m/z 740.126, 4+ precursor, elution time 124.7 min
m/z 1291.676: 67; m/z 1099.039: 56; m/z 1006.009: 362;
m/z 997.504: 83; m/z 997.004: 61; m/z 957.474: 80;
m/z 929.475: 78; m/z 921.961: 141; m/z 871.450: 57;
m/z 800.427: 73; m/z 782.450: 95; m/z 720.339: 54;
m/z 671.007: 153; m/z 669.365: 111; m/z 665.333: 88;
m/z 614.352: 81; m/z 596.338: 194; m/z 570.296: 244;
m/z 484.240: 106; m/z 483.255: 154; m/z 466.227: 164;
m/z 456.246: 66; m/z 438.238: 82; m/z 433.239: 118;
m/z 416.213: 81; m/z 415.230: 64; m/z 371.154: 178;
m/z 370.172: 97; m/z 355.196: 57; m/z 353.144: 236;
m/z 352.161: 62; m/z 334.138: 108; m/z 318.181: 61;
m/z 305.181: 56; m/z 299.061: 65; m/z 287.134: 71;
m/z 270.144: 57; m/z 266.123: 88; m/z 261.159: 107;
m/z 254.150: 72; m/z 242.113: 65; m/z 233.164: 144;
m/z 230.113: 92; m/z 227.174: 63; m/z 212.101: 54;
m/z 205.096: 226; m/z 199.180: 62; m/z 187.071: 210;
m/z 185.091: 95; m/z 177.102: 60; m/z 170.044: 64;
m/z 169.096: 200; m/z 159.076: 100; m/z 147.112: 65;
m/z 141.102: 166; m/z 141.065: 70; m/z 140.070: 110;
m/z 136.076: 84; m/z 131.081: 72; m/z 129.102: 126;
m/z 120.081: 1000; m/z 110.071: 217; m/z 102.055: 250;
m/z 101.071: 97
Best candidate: QTGTILFGEPATNAQHSFFQLVHQGTK (99%)
Mods: none
Formula: C133H201N37O40
Theoretical neutral mass: 2956.4832 Da
Explained intensity: 82%
Backbone bonds with an ion: 14 of 26
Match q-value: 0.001
Protein: Glucose-6-phosphate isomerase (DASC09_046100, A0AAV5QQR8)
Residues the ladder does not order: Q1-T2, T4-L6, G8-E9, T12-H16, S17-Q20, G25-T26
Fragment annotation:
mz,ion
120.081,imm(F)
1006.009,y18 2+
102.055,imm(E)
570.296,y5
205.096,int(FG)
110.071,imm(H)
187.071,int(GE)
169.096,int(PA)
596.338,b6-H2O
371.154,b4-NH3
141.102,int(PA-CO)
483.255,b5-H2O
671.007,y18 3+
233.164,int(LF-CO)
921.961,y16 2+
129.102,y1-H2O
433.239,y4
669.365,y6
334.138,int(FGE)
261.159,int(LF)
484.240,b5-NH3
159.076,int(TG)
101.071,a1
370.172,b4-H2O
782.450,y7
230.113,b2
266.123,int(QH)
997.504,y18-NH3 2+
416.213,y4-NH3
614.352,b6
957.474,y17 2+
929.475,b9-H2O
800.427,b8-H2O
131.081,int(TG-CO)
287.134,b3
141.065,int(TG-H2O)
1291.676,y11
147.112,y1
415.230,y4-H2O
227.174,int(IL)
199.180,int(IL-CO)
318.181,int(LFG)
997.004,y18-H2O 2+
177.102,int(FG-CO)
270.144,int(PAT)
305.181,y3
1099.039,y20 2+
212.101,b2-H2O

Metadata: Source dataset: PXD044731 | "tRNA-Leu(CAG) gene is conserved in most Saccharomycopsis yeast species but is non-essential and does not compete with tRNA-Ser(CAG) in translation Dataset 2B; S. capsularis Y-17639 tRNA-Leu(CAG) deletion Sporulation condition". The sample comes from Saccharomycopsis capsularis. The peptides come from proteins digested with trypsin. These are HCD spectra acquired on Q Exactive.